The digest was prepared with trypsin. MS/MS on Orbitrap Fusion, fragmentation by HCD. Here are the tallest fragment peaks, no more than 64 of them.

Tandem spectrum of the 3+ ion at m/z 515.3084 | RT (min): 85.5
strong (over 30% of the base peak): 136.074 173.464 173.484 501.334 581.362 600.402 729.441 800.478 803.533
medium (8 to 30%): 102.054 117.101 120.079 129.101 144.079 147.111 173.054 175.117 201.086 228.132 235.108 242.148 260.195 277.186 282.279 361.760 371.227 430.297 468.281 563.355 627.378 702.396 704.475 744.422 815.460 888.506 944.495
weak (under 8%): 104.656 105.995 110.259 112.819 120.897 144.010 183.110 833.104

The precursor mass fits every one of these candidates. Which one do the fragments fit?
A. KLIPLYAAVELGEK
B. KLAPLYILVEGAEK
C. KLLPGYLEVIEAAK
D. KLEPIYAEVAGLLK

Final answer: D, KLEPIYAEVAGLLK. Looking at matched b and y ions, we get 1 for A, 1 for B, 1 for C and 13 for D.

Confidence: near certain
Peak assignments: Imm-E (102.054) | y1-H2O (129.101) | Imm-Y (136.074) | y1 (147.111) | internal AE (201.086) | internal VAG (228.132) | internal YA (235.108) | internal AGL (242.148) | y2 (260.195) | b3 (371.227) | y4 (430.297) | b4 (468.281) | y5 (501.334) | b5-H2O (563.355) | b5 (581.362) | y6 (600.402) | y7 (729.441) | b6 (744.422) | y8 (800.478) | b7 (815.460) | b8 (944.495)